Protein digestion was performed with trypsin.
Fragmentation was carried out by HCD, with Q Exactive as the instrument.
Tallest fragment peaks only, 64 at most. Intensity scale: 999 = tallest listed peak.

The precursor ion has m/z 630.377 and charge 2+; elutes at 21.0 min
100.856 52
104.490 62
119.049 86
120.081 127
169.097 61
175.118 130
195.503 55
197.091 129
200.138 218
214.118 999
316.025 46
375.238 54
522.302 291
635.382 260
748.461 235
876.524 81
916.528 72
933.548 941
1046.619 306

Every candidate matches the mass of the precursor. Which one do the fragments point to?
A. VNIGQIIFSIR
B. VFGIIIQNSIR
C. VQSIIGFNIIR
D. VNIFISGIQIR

Answer A: VNIGQIIFSIR.

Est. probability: 99%
Annotation: 175.118 is y_1 +R, 375.238 is y_3 +SI, 522.302 is y_4 +F, 635.382 is y_5 +I, 748.461 is y_6 +I, 876.524 is y_7 +Q, 933.548 is y_8 +G, 1046.619 is y_9 +I, 214.118 is b_2 +VN, 916.528 is y_8-NH3, 197.091 is b_2-NH3, 120.081 is Imm-F